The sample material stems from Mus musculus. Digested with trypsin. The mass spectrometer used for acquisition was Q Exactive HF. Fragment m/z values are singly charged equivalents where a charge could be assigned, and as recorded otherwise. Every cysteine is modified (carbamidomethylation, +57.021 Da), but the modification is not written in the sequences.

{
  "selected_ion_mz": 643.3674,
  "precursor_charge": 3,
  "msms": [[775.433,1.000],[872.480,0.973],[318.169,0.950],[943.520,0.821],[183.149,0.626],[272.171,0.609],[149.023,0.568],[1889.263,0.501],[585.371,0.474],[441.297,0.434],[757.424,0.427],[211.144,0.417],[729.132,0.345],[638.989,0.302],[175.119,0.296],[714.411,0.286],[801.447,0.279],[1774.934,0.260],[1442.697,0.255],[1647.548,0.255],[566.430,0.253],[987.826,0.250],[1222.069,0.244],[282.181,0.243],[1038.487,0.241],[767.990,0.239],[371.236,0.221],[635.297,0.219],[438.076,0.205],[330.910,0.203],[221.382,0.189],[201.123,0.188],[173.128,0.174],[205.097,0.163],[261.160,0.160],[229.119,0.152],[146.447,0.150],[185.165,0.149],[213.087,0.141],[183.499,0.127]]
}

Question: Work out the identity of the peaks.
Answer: [(175.12, "y1 +R"), (272.17, "y2 +P"), (371.24, "y3 +V"), (585.37, "y5 +TL"), (714.41, "y6 +E"), (801.45, "y7 +S"), (943.52, "y9 +AA"), (775.43, "b7"), (872.48, "b8 +P"), (757.42, "b7-H2O"), (282.18, "internal-PLA")]

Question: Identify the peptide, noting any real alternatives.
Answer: QPEPLPLPLAASETLVPR
Match probability: 0.99
Competing matches: none

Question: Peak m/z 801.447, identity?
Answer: The signal at m/z 801.447 corresponds to y7, namely the last 7 residues (SETLVPR), charge 1+.